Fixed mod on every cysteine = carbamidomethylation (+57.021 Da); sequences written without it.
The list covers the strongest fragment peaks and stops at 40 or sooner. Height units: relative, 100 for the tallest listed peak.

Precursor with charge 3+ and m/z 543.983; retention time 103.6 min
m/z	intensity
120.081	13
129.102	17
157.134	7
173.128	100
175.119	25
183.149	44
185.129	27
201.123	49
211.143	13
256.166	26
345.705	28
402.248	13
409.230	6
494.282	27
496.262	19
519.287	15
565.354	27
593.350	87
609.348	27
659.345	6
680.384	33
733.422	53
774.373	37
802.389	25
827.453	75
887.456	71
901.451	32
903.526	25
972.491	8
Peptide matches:
1) LRSHVPIFALSPHR (firm)
Chemical formula: C75H120N24O17
From protein: Pyruvate kinase (pykA, Q88N54)
Measured neutral mass: 1628.927 Da
Order not fixed by the main ion series: L1-H4, P12-H13
Assigned peaks: b5 593.350, y7 827.453, y6 680.384, b6 2+ 345.705, b4 494.282, a5 565.354, y5 609.348, y1 175.119, y4 496.262, imm(F) 120.081, b7 2+ 402.248, y3 409.230

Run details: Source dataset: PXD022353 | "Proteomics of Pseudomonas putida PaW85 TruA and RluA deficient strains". The sample was obtained from Pseudomonas putida KT2440. Experimental condition: strain: PaW85 (KT2440 isogenic); material: whole cells; genotype: truA deletion; medium: M9 glucose + casamino acids; time: mid-log phase. Cleavage enzyme: trypsin. Data acquired on LTQ Orbitrap XL.